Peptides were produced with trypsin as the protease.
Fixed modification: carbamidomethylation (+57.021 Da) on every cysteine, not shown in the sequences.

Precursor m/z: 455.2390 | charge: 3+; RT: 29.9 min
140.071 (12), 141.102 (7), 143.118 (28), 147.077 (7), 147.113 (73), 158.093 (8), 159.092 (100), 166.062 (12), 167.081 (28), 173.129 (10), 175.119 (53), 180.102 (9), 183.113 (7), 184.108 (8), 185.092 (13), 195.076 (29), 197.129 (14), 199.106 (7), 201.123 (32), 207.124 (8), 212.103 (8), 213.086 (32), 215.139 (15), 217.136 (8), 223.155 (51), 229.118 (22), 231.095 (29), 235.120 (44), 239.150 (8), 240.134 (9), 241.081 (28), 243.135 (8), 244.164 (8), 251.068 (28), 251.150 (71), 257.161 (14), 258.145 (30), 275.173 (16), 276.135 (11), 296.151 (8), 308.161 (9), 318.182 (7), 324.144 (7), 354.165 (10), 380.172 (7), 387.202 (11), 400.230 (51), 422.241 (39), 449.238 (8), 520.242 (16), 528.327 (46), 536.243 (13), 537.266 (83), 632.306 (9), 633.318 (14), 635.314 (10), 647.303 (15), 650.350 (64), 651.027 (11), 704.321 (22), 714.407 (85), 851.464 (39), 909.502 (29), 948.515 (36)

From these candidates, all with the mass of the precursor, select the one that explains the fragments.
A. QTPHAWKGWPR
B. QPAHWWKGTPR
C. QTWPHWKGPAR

C: QTWPHWKGPAR. Matched fragment ions of the b and y series: 2 for A, 1 for B and 6 for C.

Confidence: very strong, 99%
Marked peaks: imm. W 159.092, y6 714.407, y1 175.119, y4 400.230, y5 528.327, y7 851.464, y8 948.515, b2-17 213.086, prec-18^3 449.238, y1-17 158.093, b2-18 212.103